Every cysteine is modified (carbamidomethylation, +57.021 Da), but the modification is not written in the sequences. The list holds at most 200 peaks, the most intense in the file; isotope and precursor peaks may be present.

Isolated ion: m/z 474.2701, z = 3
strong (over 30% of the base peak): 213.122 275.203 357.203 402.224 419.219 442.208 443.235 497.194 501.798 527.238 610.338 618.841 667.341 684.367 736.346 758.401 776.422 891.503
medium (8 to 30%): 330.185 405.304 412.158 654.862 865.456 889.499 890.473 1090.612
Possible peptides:
1. IAFSIIEDEKKK - very likely, 90%
Modified residues: none
Formula: C65H109N15O20
Calculated mass: 1419.7973 Da
Mass error: -6.2 ppm
Share of listed intensity explained: 38%
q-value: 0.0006
Source protein: AAA ATPase, central domain protein (Fjoh_2640, A5FGK6)
Position in protein: 24-35
Protein's organism: Flavobacterium johnsoniae
Measured neutral mass: 1419.788 Da
Order not shown by the fragments: I1-A2, F3-S4, E7-K10
Fragment matches:
* 275.203 = y2
* 776.422 = y6
* 889.499 = y7
* 501.798 = y8++
* 618.841 = y10++
* 758.401 = y6-H2O
* 610.338 = y10-NH3++

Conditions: organism=Flavobacterium johnsoniae. Experimental condition: medium: CYE medium. enzyme=trypsin. Which instrument? timsTOF Pro.